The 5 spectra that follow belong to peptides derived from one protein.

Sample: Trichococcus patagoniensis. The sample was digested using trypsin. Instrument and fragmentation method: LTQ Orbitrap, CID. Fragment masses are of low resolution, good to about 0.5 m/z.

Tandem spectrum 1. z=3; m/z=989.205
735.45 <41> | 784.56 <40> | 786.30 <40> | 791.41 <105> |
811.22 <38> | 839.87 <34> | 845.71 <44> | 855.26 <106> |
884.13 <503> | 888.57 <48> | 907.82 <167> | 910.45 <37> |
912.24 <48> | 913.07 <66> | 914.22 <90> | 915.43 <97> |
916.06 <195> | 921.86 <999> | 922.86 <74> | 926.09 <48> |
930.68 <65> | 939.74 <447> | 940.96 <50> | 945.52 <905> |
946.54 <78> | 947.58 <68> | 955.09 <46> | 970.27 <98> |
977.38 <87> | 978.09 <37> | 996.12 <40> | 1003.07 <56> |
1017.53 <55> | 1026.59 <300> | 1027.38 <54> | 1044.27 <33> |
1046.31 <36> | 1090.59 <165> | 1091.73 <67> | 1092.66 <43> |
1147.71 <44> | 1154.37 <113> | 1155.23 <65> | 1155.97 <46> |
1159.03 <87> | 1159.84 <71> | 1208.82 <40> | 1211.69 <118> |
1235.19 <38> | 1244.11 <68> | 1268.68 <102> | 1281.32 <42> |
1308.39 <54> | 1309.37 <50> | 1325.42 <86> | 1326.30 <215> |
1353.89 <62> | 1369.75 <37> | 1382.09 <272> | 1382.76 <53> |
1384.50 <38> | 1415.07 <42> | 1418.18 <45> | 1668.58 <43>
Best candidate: ADDEQLAQEKLQVIKTQIQQNLDIAL (0.99)
Peak labels: 921.86 (b24(3+)); 945.52 (b25(3+)); 884.13 (b23(3+)); 1026.59 (b18(2+)); 1382.09 (b24(2+) or y24-NH3(2+)); 1090.59 (b19(2+)); 1211.69 (b21(2+)); 1154.37 (b20(2+)); 855.26 (b15(2+)); 791.41 (b14(2+)); 970.27 (b17(2+)); 914.22 (y8); 1147.71 (y20(2+)); 786.30 (y7); 1369.75 (b12)

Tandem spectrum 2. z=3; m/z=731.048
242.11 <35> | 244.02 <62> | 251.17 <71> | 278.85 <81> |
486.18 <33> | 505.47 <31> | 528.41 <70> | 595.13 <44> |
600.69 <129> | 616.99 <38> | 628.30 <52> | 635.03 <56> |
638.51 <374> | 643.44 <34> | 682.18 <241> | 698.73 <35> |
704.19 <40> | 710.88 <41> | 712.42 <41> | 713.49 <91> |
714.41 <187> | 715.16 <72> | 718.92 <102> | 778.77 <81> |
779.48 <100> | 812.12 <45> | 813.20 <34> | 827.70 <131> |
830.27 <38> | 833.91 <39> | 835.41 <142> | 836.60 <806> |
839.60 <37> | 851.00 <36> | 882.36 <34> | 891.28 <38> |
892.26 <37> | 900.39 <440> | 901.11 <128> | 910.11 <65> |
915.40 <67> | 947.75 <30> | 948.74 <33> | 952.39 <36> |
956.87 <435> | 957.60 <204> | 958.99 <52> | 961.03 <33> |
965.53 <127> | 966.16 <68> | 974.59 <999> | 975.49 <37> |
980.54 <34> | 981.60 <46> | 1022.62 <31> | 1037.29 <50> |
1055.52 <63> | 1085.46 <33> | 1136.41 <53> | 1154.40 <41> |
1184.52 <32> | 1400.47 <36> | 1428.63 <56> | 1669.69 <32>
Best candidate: FMLKDESWVAIRPSGTEPK (0.99)
Peak labels: 974.59 (b17(2+)); 836.60 (y15(2+)); 900.39 (y16(2+)); 956.87 (y17(2+)); 638.51 (y17(3+)); 682.18 (y18(3+) or b18(3+)); 714.41 (y13(2+)); 827.70 (y15-H2O(2+) or y15-NH3(2+)); 600.69 (y16(3+)); 965.53 (b17-H2O(2+)); 278.85 (b2); 715.16 (y7); 528.41 (y10(2+)); 910.11 (b16(2+)); 1055.52 (y10); 244.02 (y2); 635.03 (b5); 1136.41 (b9); 1037.29 (b8); 1154.40 (y11)

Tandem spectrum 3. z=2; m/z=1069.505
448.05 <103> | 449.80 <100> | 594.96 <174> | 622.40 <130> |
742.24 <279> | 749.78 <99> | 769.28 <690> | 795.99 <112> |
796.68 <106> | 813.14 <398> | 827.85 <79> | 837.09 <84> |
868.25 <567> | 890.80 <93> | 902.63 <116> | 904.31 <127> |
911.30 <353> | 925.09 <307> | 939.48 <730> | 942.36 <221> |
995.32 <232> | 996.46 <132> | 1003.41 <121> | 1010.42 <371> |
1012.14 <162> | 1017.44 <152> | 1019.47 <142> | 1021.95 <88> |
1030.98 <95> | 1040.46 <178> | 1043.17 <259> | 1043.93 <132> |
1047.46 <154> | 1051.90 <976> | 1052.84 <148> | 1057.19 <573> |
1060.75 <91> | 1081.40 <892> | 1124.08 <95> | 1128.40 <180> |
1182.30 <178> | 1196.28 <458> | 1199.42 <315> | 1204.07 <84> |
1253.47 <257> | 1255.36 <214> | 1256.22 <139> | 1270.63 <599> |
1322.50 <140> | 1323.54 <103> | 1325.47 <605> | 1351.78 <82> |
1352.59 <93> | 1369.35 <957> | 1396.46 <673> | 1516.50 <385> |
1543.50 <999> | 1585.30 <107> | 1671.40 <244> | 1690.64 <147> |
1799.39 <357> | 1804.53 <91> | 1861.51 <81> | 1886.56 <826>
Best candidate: NHSQQFAEDAAAVFSSMGIK (0.99)
Peak labels: 1543.50 (y15); 1369.35 (b13); 1081.40 (y11); 1886.56 (y18); 939.48 (y9); 769.28 (y7); 1396.46 (y14); 1325.47 (y13); 1057.19 (b9); 868.25 (y8); 1196.28 (y12); 813.14 (b7); 1516.50 (b14); 1010.42 (y10); 1799.39 (y17); 911.30 (b17(2+)); 1199.42 (b11); 925.09 (b8-NH3); 742.24 (b6); 1671.40 (y16); 942.36 (b8); 1128.40 (b10); 1182.30 (b11-NH3); 594.96 (b5); 1012.14 (y19(2+)); 1690.64 (b16); 1003.41 (y19-H2O(2+)); 795.99 (b7-NH3); 448.05 (y4); 449.80 (b4-NH3); 1804.53 (b17-NH3); 1861.51 (b18-NH3)

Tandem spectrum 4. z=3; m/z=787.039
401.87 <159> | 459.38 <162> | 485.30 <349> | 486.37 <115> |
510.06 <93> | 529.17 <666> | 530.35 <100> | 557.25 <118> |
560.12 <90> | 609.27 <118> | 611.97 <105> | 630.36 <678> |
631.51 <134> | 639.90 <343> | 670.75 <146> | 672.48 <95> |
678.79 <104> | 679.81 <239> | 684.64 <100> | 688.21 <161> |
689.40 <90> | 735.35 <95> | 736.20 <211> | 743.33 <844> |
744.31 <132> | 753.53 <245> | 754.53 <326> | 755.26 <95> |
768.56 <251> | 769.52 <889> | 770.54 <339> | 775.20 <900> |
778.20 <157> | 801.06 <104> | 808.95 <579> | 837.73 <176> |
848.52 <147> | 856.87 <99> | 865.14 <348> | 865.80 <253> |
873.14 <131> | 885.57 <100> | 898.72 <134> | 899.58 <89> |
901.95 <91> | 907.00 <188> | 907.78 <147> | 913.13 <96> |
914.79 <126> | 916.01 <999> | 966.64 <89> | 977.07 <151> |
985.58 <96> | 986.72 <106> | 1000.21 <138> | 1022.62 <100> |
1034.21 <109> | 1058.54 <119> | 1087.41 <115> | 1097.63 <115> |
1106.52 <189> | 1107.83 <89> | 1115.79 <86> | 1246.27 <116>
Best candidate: EYNGYKVYDNQGGQLTPDAAR (0.99)
Peak labels: 916.01 (b16(2+)); 743.33 (y7); 630.36 (y6); 529.17 (y5); 808.95 (b14(2+)); 865.14 (b15(2+)); 753.53 (y14(2+)); 977.07 (y18(2+)); 631.51 (y6 13C); 744.31 (y7 13C); 609.27 (b5-H2O); 557.25 (y11(2+)); 1034.21 (y19(2+)); 530.35 (y5 13C); 985.58 (y10); 755.26 (b6); 1115.79 (y20(2+))

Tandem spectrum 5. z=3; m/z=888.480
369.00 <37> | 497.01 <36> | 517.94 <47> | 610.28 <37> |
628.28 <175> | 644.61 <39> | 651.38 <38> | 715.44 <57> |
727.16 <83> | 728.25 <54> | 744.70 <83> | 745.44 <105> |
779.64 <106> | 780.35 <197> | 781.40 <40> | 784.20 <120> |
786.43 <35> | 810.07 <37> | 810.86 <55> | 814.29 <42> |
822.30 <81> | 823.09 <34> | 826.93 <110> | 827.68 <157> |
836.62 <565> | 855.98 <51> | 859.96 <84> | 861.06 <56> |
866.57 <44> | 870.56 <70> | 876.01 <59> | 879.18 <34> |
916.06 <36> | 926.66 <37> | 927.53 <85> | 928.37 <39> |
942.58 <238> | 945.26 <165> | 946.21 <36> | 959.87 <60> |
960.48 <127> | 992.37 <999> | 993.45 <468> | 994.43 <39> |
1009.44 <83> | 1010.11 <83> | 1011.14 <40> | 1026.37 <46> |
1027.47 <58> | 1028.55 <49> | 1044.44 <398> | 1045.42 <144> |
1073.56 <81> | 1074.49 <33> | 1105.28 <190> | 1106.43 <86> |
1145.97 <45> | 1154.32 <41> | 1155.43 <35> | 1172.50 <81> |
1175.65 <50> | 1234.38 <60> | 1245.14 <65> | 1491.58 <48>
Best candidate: ALEGFKVSIVKEQELPDGNFSTVR (0.99)
Peak labels: 992.37 (y9); 836.62 (b15(2+)); 993.45 (y9 13C); 1044.44 (b10); 942.58 (b17(2+)); 780.35 (y7); 1105.28 (y10); 628.28 (b6-H2O); 945.26 (b9); 1045.42 (b10 13C); 960.48 (y17(2+)); 784.20 (y21(3+)); 779.64 (b14(2+)); 745.44 (b7); 1106.43 (y10 13C); 927.53 (b9-H2O); 859.96 (y15(2+)); 1009.44 (y18(2+)); 727.16 (b7-H2O); 1073.56 (y19(2+)); 1172.50 (b11); 1245.14 (b23(2+)); 1234.38 (y11); 1027.47 (b10-NH3); 715.44 (b13(2+)); 1175.65 (y21(2+)); 1491.58 (y13); 814.29 (b8-H2O); 781.40 (y7 13C); 651.38 (b12(2+)); 946.21 (b9 13C)

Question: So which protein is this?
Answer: phosphoglucomutase (alpha-D-glucose-1,6-bisphosphate-dependent) (C8U37_10249, A0A2T5IQ57).

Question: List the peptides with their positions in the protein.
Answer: NHSQQFAEDAAAVFSSMGIK (89-108), EYNGYKVYDNQGGQLTPDAAR (144-164), ALEGFKVSIVKEQELPDGNFSTVR (232-255), FMLKDESWVAIRPSGTEPK (489-507), ADDEQLAQEKLQVIKTQIQQNLDIAL (516-541).

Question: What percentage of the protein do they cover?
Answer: They account for 110 of the protein's 541 residues (20%).